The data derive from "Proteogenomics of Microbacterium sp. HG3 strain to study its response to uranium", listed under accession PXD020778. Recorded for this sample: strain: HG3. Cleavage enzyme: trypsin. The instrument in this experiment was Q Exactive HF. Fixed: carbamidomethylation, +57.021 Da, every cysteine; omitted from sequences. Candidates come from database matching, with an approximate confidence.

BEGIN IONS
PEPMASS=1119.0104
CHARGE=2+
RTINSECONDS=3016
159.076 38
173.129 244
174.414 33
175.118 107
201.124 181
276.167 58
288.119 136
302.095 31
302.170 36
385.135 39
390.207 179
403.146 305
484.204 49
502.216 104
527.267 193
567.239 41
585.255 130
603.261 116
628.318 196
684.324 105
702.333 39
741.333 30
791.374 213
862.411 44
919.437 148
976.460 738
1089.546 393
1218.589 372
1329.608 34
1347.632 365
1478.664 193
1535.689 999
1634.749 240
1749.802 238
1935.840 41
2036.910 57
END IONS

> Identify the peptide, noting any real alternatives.
* TVTGEDVGMEELGGAYTHNTR (confidence 99%)

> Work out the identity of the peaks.
y1 175.118
y2 276.167
y3 390.207
y4 527.267
y5 628.318
y6 791.374
y7 862.411
y8 919.437
y9 976.460
y10 1089.546
y11 1218.589
y12 1347.632
y13 1478.664
y14 1535.689
y15 1634.749
y16 1749.802
y18 1935.840
y19 2036.910
b2 201.124
b3 302.170
b6 603.261
b7 702.333
y12-H2O 1329.608
b6-H2O 585.255
b7-H2O 684.324
b8-H2O 741.333
a2 173.129
internal-TG 159.076
internal-TGE 288.119
internal-TGED 403.146

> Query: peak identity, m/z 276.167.
At m/z 276.167: y2, corresponding to the last 2 residues (TR), charge 1+.

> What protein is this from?
Acyl-CoA carboxylase subunit beta (PWF71_05670, A0AAJ5VDB9, Microbacterium maritypicum), residues 212 to 232; it is shared, with other genes numbering 2.

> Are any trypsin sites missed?
Count: 0.

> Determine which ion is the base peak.
The identity of the m/z 1535.689 peak is y14: the last 14 residues (GMEELGGAYTHNTR), charge 1+.